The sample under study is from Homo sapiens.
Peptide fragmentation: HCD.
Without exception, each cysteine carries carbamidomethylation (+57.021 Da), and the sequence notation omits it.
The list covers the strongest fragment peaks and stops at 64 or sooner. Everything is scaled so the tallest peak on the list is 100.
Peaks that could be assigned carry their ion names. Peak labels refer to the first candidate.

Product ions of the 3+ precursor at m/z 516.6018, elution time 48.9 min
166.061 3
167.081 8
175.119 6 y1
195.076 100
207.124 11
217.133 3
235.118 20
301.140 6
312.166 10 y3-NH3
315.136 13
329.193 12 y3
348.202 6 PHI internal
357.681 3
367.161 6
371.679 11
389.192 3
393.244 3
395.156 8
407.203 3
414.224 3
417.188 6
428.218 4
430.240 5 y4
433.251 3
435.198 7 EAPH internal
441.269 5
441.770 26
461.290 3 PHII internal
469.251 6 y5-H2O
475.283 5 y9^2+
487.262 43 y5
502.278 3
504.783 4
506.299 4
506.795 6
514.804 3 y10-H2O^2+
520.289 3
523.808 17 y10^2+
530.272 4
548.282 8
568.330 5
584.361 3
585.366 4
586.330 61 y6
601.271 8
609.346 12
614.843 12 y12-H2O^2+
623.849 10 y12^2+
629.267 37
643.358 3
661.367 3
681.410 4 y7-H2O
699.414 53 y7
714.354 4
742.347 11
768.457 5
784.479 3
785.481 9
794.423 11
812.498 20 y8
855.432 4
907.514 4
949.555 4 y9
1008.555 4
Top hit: [+42.0106]-QMEAPHIIVGTPGR (90%)
PTMs: acetylation on the N-terminus; Monoisotopic mass: 1546.7926 Da; Error: -5.8 ppm; Explained intensity: 41%; Measured neutral mass: 1546.784 Da